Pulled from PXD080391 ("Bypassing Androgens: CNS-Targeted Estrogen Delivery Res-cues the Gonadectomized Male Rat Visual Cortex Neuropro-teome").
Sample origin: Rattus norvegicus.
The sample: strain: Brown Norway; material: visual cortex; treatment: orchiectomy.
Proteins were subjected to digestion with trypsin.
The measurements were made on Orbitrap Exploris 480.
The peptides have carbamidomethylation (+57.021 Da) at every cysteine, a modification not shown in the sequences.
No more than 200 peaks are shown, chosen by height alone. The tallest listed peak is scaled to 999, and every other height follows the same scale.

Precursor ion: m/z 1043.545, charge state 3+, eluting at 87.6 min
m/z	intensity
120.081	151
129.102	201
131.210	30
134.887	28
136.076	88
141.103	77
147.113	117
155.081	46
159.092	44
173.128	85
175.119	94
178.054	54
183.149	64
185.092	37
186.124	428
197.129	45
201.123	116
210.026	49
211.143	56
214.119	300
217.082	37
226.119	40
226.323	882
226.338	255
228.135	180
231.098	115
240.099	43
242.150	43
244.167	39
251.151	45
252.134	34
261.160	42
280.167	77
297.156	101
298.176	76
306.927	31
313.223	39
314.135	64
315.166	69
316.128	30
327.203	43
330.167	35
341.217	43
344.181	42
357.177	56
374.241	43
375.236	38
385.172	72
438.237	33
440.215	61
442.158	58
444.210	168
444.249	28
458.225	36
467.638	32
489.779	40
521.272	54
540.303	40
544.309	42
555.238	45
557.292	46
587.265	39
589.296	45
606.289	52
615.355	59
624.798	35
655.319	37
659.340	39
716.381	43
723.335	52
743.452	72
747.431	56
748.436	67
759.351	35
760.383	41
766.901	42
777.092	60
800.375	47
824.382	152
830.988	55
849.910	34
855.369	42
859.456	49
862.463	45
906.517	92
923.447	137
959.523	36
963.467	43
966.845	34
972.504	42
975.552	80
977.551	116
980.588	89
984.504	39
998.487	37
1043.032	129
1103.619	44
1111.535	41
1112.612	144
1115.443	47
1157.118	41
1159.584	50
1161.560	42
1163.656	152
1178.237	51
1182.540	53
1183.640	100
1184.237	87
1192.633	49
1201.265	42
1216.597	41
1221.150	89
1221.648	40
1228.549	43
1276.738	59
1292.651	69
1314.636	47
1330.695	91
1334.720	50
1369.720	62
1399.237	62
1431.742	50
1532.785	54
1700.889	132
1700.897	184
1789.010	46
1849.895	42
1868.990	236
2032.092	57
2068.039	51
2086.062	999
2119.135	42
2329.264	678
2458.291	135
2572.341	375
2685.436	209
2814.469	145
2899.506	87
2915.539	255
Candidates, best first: {"NVTELNEPLSNEERNLLSVAYKNVVGAR": "99%"}
Modifications: none
Calculated monoisotopic mass: 3127.6262 Da
Explained intensity: 36%
Protein match: 14-3-3 protein gamma (Ywhag, P61983)
Position in protein: 29-56
Species: Rattus norvegicus
Precursor neutral mass: 3127.613 Da
Order taken from the database: N1-V2, P8-L9, E13-L16, S18-V19, N23-A27
Peak identities:
- y1 +R, 175.119
- y6, 615.355
- y7 +K, 743.452
- y8 +Y, 906.517
- y9 +A, 977.551
- y11 +SV, 1163.656
- y12 +L, 1276.738
- y16, 1789.010
- y17^2 +E, 959.523
- y18 +N, 2032.092
- y19 +S, 2119.135
- y21 +PL, 2329.264
- y22 +E, 2458.291
- y23 +N, 2572.341
- y24 +L, 2685.436
- y25 +E, 2814.469
- y26 +T, 2915.539
- b2 +NV, 214.119
- b3 +T, 315.166
- b4 +E, 444.210
- b5 +L, 557.292
- b7 +NE, 800.375
- y22-NH3^2, 1221.150
- y25-NH3^2, 1399.237
- b3-H2O, 297.156
- a2, 186.124
- VGA internal, 228.135
- PLS-H2O internal, 280.167
- PLS internal, 298.176
- VVGA internal, 327.203
- VTE internal, 330.167
- NLL internal, 341.217
- TEL internal, 344.181
- ELN internal, 357.177
- TELN internal, 458.225
- Y immonium, 136.076
- y22-NH3^2 iso1, 1221.648